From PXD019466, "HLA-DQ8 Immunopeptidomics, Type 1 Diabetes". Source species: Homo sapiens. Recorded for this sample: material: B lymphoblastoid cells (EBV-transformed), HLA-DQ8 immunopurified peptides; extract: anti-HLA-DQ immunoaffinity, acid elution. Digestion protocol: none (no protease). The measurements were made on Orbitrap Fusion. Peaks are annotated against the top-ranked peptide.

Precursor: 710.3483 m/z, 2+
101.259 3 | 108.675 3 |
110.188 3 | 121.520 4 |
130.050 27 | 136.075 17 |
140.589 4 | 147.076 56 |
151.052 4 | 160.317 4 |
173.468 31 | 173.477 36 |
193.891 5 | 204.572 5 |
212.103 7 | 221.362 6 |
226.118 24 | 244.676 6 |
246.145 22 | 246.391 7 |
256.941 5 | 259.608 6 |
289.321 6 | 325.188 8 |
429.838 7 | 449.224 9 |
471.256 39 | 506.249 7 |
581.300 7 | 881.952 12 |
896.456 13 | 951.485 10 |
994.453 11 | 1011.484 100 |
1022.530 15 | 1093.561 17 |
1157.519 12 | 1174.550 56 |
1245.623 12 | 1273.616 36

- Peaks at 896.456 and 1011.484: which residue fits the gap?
  The two peaks differ by 115.028; this matches aspartate (D), residue mass 115.027.

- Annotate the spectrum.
  147.076  y_1
246.145  y_2
951.485  y_8
1022.530  y_9
1093.561  y_10
212.103  b_2
896.456  b_9
1011.484  b_10
506.249  b_10++
1174.550  b_11
1273.616  b_12
130.050  y_1-NH3
994.453  b_10-NH3
1157.519  b_11-NH3
1245.623  a_12
136.075  imm Y

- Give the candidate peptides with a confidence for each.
  NPDAASRAIDYVQ 0.99